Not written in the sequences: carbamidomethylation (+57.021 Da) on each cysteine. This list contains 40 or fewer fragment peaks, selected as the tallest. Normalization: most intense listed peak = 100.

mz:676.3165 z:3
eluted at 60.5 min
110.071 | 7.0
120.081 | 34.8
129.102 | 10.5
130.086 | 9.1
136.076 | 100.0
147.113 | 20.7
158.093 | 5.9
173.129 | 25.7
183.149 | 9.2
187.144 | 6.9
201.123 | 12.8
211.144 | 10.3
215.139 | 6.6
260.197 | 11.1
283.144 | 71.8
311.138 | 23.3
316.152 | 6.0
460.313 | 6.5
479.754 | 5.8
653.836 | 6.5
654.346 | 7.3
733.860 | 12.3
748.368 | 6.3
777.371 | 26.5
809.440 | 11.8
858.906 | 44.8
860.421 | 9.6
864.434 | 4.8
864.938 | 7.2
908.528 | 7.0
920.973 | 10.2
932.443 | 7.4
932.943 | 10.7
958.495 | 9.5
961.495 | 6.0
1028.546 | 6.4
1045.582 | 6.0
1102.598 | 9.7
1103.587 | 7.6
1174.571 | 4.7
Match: YFYSCGFGHVFSDSLLK
Confidence in the match: secure, 99%
Other candidates: none
Modified residues: only the fixed ones
Elemental formula: C96H131N21O26S
Precursor mass error: -0.9 ppm
Cleavages seen: 12 of 16
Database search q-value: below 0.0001
Precursor neutral mass: 2025.928 Da
Ions assigned: 136.076 [Y immonium], 283.144 [a2], 858.906 [y15(2+)], 120.081 [F immonium], 777.371 [y14(2+)], 173.129 [int SL-28], 311.138 [b2], 147.113 [y1], 201.123 [int SL], 733.860 [y13(2+)], 809.440 [y7], 260.197 [y2], 932.943 [y16(2+) M+1], 129.102 [y1-18], 1102.598 [y10], 130.086 [y1-17], 932.443 [y16(2+)], 110.071 [H immonium], 187.144 [y3(2+)], 460.313 [y4], 653.836 [y12(2+)], 1028.546 [y9-17], 1045.582 [y9], 316.152 [int DSL]

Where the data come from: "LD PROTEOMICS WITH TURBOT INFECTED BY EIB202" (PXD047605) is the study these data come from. The sample was prepared from Scophthalmus maximus. Recorded for this sample: material: liver lipid droplets; time: 48 hours post-injection; treatment: PBS injection (control). For digestion, trypsin was used. MS/MS on Q Exactive HF, fragmentation by HCD.